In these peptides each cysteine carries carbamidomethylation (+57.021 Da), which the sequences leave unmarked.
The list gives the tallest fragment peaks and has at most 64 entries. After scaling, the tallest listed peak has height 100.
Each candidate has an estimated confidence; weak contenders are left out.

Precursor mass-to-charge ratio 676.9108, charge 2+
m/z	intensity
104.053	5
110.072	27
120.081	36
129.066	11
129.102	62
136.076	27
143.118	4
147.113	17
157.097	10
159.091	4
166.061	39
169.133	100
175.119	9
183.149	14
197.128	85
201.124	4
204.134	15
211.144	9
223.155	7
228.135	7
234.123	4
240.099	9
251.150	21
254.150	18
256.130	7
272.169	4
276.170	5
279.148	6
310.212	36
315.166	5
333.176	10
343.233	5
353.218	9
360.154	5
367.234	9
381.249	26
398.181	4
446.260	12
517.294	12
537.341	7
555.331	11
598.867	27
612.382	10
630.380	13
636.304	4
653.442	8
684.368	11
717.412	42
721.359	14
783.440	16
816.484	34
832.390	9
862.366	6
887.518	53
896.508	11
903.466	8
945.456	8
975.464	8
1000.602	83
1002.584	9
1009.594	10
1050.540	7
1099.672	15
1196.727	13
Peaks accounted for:
mz,ion
129.102,a2
147.113,y1
157.097,b2
169.133,internal VP-CO
197.128,internal VP
201.124,internal SL
204.134,y2
254.150,b3
310.212,internal PVL
315.166,y3-H2O
333.176,y3
353.218,b4
381.249,internal PVLA
446.260,y4
517.294,y5
537.341,b6
598.867,y12++
630.380,y6
717.412,y7
816.484,y8
887.518,y9
1000.602,y10
1099.672,y11
1196.727,y12
Assignment: GVPVLAVSLALEGK, 99%
Precursor mass error: -0.3 ppm
Backbone bonds with an ion: 12 of 13
Organism: Homo sapiens

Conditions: In terms of species, the sample is from Homo sapiens. Recorded for this sample: run type: fraction series; strain: Hep3B; material: cells; health: hepatocellular carcinoma; method: Q Exactive, data-dependent LC-MS/MS; fraction: fraction 16. How were the ions fragmented? By HCD.